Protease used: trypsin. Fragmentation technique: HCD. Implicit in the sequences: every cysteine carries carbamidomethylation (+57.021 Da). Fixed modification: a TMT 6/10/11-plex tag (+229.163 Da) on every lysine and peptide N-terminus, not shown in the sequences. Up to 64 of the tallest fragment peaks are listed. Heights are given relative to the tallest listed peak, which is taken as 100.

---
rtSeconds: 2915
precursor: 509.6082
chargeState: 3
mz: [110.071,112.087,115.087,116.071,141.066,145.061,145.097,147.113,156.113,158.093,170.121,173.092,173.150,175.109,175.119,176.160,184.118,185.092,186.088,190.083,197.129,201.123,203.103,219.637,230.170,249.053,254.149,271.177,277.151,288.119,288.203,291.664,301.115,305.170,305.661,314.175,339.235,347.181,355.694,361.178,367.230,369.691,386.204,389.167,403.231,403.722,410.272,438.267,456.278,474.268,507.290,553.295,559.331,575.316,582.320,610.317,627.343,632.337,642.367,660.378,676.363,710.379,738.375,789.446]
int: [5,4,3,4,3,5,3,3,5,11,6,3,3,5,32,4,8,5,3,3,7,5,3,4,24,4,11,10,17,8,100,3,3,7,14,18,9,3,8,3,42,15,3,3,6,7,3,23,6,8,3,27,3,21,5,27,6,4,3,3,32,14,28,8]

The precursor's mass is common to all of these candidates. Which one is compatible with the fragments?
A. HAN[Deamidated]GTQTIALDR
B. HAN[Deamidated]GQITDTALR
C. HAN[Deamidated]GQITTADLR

It's C: HAN[Deamidated]GQITTADLR.

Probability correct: 0.99
Labelled peaks:
110.07 → imm H
112.09 → imm R-NH3
145.10 → internal-TA-CO
158.09 → y1-NH3
173.09 → internal-TA
175.11 → internal-TT-CO
175.12 → y1
184.12 → b1++
185.09 → internal-TT-H2O
186.09 → internal-GQ
203.10 → internal-TT
219.64 → b2++
230.17 → tag ion
271.18 → y2-NH3
277.15 → b3++
288.12 → internal-TAD
288.20 → y2
301.12 → internal-N[Deamidated]GQ
305.66 → b4++
339.24 → a1
361.18 → b5-NH3++
367.23 → b1
369.69 → b5++
386.20 → y3-NH3
389.17 → internal-TTAD
403.23 → y3
410.27 → a2
438.27 → b2
474.27 → y4
553.30 → b3
575.32 → y5
582.32 → a4
610.32 → b4
676.36 → y6
710.38 → a5
738.38 → b5
789.45 → y7